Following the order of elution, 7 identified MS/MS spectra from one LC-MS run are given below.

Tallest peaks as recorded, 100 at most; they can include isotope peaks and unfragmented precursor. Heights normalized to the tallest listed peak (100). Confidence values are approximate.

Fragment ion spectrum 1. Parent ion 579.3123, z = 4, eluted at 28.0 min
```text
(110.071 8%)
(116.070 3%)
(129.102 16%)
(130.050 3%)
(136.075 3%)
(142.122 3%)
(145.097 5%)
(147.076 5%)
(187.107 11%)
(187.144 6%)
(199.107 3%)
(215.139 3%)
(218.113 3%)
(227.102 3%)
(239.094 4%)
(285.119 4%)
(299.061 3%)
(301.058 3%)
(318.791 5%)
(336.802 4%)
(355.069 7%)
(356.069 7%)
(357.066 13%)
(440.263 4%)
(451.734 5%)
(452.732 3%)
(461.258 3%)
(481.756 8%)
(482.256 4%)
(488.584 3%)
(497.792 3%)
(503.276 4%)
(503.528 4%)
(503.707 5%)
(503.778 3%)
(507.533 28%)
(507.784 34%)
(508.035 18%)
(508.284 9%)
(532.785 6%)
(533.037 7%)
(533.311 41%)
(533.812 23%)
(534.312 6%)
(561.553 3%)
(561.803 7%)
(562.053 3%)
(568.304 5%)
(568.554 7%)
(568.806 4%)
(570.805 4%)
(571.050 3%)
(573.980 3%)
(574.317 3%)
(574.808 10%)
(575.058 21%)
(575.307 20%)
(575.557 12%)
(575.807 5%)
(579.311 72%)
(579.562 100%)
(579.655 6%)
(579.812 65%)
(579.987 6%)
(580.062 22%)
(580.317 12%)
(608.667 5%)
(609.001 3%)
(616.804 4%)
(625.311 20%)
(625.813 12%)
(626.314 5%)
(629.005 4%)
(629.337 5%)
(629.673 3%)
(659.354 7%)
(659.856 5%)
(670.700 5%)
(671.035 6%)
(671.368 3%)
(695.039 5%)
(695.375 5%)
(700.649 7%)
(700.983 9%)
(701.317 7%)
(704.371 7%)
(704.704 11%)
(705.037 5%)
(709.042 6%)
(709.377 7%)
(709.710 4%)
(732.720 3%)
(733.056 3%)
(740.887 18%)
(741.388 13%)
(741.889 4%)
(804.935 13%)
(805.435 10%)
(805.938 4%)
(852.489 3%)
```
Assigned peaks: 110.071 = immonium H, 145.097 = a2, 187.107 = y2, 507.533 = y17++++, 507.784 = y17++++ M+1, 508.035 = y17++++ M+2, 508.284 = y17++++ M+3, 533.311 = y10++, 533.812 = y10++ M+1, 534.312 = y10++ M+2, 574.808 = parent-H2O++++, 575.058 = parent-NH3++++, 575.307 = parent-NH3++++ M+1, 575.557 = parent-NH3++++ M+2, 575.807 = parent-NH3++++ M+3, 579.311 = parent++++, 579.562 = parent++++ M+1, 579.812 = parent++++ M+2, 580.062 = parent++++ M+3, 616.804 = b10-NH3++, 625.311 = b10++, 625.813 = b10++ M+1, 626.314 = b10++ M+2, 659.354 = y12++, 659.856 = y12++ M+1, 852.489 = y8
Candidate sequences:
  TADHRFLRHDGRLVARPEPA: probable, 90%
Modified residues: none

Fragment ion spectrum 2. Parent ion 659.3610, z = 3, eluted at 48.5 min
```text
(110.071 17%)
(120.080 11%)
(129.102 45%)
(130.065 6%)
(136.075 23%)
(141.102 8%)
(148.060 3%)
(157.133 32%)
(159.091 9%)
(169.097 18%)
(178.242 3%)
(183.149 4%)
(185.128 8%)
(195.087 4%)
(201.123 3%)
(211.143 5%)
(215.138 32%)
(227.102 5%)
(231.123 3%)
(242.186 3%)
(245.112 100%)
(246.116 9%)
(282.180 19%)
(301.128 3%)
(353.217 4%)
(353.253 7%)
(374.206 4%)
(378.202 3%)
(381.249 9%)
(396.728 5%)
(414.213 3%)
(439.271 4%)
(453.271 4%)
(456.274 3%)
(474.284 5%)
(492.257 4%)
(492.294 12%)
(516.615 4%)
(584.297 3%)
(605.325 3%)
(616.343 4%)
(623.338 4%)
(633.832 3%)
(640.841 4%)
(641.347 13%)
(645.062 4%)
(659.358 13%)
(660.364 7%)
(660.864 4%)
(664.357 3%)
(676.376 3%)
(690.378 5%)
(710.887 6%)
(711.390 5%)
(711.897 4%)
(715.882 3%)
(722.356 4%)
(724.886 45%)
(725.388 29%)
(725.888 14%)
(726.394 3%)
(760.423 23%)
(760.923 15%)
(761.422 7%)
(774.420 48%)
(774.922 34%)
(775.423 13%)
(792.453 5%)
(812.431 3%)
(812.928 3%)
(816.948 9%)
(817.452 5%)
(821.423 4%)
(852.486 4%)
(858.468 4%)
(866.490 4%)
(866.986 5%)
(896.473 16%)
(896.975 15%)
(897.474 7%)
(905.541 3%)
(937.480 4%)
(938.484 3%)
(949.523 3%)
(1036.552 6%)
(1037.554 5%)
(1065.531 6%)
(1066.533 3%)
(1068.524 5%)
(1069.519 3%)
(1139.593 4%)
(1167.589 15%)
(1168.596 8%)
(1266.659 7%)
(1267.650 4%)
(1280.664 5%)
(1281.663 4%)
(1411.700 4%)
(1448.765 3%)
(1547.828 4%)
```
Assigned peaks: 110.071 = immonium H, 148.060 = y1, 157.133 = a2, 185.128 = b2, 227.102 = y2-H2O, 245.112 = y2, 246.116 = y2 M+1, 282.180 = b3, 353.217 = b4, 381.249 = int. PALV, 456.274 = b9++, 640.841 = y11++, 659.358 = parent+++, 812.431 = y14++, 812.928 = y14++ M+1, 816.948 = b15++, 817.452 = b15++ M+1, 866.490 = b16++, 866.986 = b16++ M+1, 896.473 = y16++, 896.975 = y16++ M+1, 897.474 = y16++ M+2, 1065.531 = y9, 1066.533 = y9 M+1, 1280.664 = y11, 1281.663 = y11 M+1, 1411.700 = y12
Candidate sequences:
  ALPALVMSKGHRIEEVPE: confident, 99%
Modified residues: none

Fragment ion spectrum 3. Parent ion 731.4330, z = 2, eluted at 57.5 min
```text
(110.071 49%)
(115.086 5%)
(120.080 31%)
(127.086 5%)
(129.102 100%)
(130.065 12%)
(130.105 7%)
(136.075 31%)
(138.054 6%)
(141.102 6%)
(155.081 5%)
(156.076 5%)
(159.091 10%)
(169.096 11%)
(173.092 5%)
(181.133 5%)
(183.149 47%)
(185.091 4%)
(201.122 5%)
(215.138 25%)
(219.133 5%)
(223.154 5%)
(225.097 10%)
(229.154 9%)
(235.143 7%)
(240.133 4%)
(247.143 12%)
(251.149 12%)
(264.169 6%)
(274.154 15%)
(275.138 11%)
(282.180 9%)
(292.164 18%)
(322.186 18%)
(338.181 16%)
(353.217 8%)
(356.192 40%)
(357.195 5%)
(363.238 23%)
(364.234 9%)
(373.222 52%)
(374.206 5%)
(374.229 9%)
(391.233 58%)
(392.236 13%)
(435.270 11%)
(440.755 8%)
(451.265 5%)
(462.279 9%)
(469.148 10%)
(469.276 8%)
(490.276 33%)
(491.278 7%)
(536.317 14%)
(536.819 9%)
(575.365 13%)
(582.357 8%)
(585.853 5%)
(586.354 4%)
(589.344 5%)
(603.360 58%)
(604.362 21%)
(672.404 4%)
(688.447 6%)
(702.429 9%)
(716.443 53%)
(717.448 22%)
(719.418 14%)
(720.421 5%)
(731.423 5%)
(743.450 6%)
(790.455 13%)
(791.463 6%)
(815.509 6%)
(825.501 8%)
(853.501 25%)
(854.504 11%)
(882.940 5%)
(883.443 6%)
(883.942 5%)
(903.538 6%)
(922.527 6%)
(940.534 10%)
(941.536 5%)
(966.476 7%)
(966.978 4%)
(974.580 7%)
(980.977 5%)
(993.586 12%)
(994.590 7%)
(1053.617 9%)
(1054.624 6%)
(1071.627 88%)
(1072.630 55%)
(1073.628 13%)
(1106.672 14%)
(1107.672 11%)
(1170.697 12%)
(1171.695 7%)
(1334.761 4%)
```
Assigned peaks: 110.071 = immonium H, 136.075 = immonium Y, 141.102 = int. PA-CO, 169.096 = int. PA, 201.122 = y2-H2O, 219.133 = y2, 223.154 = int. HL-CO, 225.097 = int. HS, 251.149 = int. HL, 264.169 = a2, 274.154 = b2-H2O, 275.138 = b2-NH3, 282.180 = int. PAI, 292.164 = b2, 322.186 = int. IAH, 338.181 = y3-H2O, 353.217 = int. PAIA, 356.192 = y3, 357.195 = y3 M+1, 363.238 = a3, 364.234 = int. HLI, 373.222 = b3-H2O, 374.206 = b3-NH3, 374.229 = b3-H2O M+1, 391.233 = b3, 392.236 = b3 M+1, 435.270 = int. IAHL, 440.755 = b8++, 451.265 = y4-H2O, 469.276 = y4, 490.276 = int. PAIAH, 491.278 = int. PAIAH M+1, 536.317 = y10++, 536.819 = y10++ M+1, 582.357 = y5, 585.853 = y11++, 586.354 = y11++ M+1, 603.360 = int. PAIAHL, 604.362 = int. PAIAHL M+1, 672.404 = b6, 719.418 = y6, 720.421 = y6 M+1, 743.450 = b7, 790.455 = y7, 791.463 = y7 M+1, 903.538 = y8, 974.580 = y9, 993.586 = b9, 994.590 = b9 M+1, 1053.617 = y10-H2O, 1054.624 = y10-H2O M+1, 1071.627 = y10, 1072.630 = y10 M+1, 1073.628 = y10 M+2, 1106.672 = b10, 1107.672 = b10 M+1, 1170.697 = y11, 1171.695 = y11 M+1
Candidate sequences:
  KYVPAIAHLIHSL: confident, 99%
Modified residues: none

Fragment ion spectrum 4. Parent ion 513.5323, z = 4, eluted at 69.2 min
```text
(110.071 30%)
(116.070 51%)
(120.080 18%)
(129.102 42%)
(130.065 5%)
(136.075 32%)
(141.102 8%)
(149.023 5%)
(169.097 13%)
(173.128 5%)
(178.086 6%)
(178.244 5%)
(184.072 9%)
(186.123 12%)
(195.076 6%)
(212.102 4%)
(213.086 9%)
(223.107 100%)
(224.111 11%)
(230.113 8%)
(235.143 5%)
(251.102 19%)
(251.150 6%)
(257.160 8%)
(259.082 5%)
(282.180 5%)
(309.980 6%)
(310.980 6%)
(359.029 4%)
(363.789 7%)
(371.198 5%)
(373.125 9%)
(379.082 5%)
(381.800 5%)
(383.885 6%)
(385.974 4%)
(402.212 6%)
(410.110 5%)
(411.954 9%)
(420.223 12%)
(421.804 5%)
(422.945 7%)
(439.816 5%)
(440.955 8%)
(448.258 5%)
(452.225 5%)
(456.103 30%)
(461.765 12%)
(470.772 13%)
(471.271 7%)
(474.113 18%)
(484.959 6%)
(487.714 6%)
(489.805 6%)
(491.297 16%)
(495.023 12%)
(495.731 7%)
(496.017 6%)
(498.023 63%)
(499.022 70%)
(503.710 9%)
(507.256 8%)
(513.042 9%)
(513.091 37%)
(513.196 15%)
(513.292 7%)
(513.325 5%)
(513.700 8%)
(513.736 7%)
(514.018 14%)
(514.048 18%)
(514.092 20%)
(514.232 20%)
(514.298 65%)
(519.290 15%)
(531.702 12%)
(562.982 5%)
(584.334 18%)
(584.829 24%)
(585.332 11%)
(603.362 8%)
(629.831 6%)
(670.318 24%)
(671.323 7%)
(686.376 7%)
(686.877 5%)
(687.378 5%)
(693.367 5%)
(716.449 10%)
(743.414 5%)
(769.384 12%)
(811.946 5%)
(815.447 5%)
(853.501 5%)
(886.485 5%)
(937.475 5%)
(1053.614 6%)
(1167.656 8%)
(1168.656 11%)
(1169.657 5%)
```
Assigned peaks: 110.071 = immonium H, 116.070 = y1, 136.075 = immonium Y, 212.102 = y2-H2O, 213.086 = y2-NH3, 223.107 = a2, 224.111 = a2 M+1, 230.113 = y2, 251.102 = b2, 257.160 = int. AGK, 282.180 = int. PAI, 420.223 = b12+++, 452.225 = int. HSLN, 507.256 = b5, 584.334 = y11-H2O++, 584.829 = y11-NH3++, 585.332 = y11-NH3++ M+1, 603.362 = int. PAIAHL, 629.831 = b12++, 670.318 = b6, 671.323 = b6 M+1, 686.376 = b13++, 686.877 = b13++ M+1, 687.378 = b13++ M+2, 769.384 = b7, 937.475 = b9, 1167.656 = y11-H2O, 1168.656 = y11-H2O M+1, 1169.657 = y11-H2O M+2
Candidate sequences:
  SYAGKYVPAIAHLIHSLNP: confident, 99%
Modified residues: none

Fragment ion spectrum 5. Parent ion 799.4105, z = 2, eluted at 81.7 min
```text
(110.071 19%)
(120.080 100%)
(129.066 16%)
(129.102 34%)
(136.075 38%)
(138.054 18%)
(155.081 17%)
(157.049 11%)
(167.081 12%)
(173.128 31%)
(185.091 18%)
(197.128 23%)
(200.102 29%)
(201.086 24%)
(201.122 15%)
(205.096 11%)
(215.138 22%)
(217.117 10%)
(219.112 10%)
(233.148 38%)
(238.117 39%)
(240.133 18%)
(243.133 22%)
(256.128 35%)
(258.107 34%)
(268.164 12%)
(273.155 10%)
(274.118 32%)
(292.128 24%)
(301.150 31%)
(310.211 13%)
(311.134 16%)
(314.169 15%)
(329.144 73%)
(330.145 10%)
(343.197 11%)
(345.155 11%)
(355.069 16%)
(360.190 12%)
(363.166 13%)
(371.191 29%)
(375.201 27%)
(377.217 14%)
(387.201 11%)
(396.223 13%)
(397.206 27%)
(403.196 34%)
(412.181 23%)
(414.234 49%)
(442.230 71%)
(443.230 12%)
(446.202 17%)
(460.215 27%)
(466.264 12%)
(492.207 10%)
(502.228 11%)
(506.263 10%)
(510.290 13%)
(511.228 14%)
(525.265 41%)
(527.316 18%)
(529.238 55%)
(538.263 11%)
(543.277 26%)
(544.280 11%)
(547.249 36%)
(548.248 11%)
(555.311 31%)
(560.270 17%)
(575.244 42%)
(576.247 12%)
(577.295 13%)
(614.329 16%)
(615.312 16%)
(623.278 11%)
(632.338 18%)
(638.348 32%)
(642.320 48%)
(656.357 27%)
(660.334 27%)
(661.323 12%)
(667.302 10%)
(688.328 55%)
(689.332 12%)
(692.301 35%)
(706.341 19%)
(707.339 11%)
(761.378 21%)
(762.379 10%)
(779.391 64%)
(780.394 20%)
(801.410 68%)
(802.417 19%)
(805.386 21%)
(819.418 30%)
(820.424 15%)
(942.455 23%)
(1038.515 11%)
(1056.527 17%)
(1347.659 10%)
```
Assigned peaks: 120.080 = immonium F, 129.066 = b2, 136.075 = immonium Y, 200.102 = b3, 215.138 = y2-H2O, 233.148 = y2, 238.117 = int. PSA-H2O, 256.128 = int. PSA, 258.107 = int. GAE, 274.118 = int. FGS-H2O, 292.128 = int. FGS, 301.150 = a4, 311.134 = b4-H2O, 314.169 = int. AEI, 329.144 = b4, 330.145 = b4 M+1, 363.166 = int. SAFG, 371.191 = int. GAEI, 403.196 = int. PSAF, 414.234 = a5, 442.230 = b5, 443.230 = b5 M+1, 460.215 = int. PSAFG, 506.263 = y5-H2O, 527.316 = a6, 547.249 = int. PSAFGS, 548.248 = int. PSAFGS M+1, 555.311 = b6, 577.295 = y6-H2O, 638.348 = b7-H2O, 656.357 = b7, 761.378 = y8-H2O, 762.379 = y8-H2O M+1, 779.391 = y8, 780.394 = y8 M+1, 801.410 = b8-H2O, 802.417 = b8-H2O M+1, 819.418 = b8, 820.424 = b8 M+1, 942.455 = y9, 1056.527 = b11-H2O, 1347.659 = b14-H2O
Candidate sequences:
  AGAEILTYPSAFGSIT: confident, 99%
Modified residues: none

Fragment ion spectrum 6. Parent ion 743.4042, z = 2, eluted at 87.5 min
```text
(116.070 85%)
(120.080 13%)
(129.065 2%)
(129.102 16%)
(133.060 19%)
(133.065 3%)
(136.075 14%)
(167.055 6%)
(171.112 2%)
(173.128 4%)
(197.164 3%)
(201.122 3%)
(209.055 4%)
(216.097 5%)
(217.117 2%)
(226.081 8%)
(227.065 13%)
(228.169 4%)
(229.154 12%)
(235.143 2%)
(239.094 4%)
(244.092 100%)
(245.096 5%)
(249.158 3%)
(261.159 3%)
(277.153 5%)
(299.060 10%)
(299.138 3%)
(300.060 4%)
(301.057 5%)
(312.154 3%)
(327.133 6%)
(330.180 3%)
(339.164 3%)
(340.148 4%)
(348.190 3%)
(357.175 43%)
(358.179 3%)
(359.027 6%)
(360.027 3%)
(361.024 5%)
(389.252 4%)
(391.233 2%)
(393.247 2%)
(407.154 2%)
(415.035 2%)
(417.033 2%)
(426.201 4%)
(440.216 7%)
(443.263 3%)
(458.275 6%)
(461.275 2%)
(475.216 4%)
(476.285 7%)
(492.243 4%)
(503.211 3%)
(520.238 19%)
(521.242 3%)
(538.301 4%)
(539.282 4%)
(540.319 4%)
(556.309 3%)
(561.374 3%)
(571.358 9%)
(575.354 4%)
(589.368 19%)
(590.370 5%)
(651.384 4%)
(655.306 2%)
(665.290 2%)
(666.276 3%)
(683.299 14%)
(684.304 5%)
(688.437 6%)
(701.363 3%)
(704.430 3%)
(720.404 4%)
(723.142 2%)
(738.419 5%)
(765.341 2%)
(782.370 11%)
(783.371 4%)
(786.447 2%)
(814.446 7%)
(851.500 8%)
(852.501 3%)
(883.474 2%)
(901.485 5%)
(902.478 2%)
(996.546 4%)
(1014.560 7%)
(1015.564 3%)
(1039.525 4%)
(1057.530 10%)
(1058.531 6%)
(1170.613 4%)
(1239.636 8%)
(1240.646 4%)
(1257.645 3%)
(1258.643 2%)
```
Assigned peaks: 116.070 = y1, 120.080 = immonium F, 136.075 = immonium Y, 173.128 = int. LS-CO, 201.122 = int. LS, 216.097 = a2, 226.081 = b2-H2O, 227.065 = b2-NH3, 228.169 = int. VK, 229.154 = y2, 244.092 = b2, 245.096 = b2 M+1, 249.158 = int. LY-CO, 261.159 = int. FL, 277.153 = int. LY, 299.138 = int. YY-CO, 327.133 = int. YY, 330.180 = int. FLS-H2O, 339.164 = b3-H2O, 340.148 = b3-NH3, 348.190 = int. FLS, 357.175 = b3, 358.179 = b3 M+1, 389.252 = int. KFL, 391.233 = int. YVK, 393.247 = y7-H2O++, 426.201 = int. YYV, 440.216 = int. LYY, 461.275 = int. FLSL, 476.285 = int. KFLS, 492.243 = a4, 503.211 = b4-NH3, 520.238 = b4, 521.242 = b4 M+1, 538.301 = int. YVKF, 539.282 = int. LYYV, 556.309 = y9-H2O++, 655.306 = a5, 665.290 = b5-H2O, 666.276 = b5-NH3, 683.299 = b5, 684.304 = b5 M+1, 704.430 = y6, 765.341 = b6-NH3, 782.370 = b6, 783.371 = b6 M+1, 1039.525 = b8-H2O, 1057.530 = b8, 1058.531 = b8 M+1, 1170.613 = b9, 1239.636 = b10-H2O, 1240.646 = b10-H2O M+1, 1257.645 = b10, 1258.643 = b10 M+1
Candidate sequences:
  DQLYYVKFLSLP: confident, 99%
Modified residues: none

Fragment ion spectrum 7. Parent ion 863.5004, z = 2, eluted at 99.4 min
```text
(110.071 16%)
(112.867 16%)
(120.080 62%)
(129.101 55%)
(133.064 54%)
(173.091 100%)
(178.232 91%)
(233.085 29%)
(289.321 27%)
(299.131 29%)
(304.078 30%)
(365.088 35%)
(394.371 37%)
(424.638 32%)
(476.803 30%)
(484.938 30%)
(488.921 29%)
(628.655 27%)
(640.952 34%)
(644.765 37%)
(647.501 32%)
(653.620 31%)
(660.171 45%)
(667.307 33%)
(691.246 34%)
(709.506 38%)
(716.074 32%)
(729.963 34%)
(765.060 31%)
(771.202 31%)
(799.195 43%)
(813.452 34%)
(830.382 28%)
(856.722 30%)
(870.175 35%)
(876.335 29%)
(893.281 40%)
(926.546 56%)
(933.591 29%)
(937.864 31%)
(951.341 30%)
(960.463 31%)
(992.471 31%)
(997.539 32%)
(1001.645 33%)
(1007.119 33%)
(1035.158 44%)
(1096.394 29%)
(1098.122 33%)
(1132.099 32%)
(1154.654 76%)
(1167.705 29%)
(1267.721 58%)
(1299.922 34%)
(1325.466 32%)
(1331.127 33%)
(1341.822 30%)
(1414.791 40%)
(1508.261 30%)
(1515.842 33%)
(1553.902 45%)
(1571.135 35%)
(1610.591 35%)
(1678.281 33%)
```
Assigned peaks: 120.080 = immonium F, 173.091 = y2, 813.452 = y8, 926.546 = y9, 1154.654 = y11, 1267.721 = y12, 1414.791 = y13, 1515.842 = y14, 1553.902 = b14
Candidate sequences:
  LPTFLVELSRVLANPG: probable, 90%
Modified residues: none

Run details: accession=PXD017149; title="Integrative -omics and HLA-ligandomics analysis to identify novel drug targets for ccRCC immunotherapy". The biological material was derived from Homo sapiens. Sample conditions: material: tumor tissue; clinical group: clear cell renal cell carcinoma; extract: HLA class II peptides (Tü39 and L243 immunoprecipitation). Prep note: protease digestion skipped. Instrument: LTQ Orbitrap; fragmentation: HCD.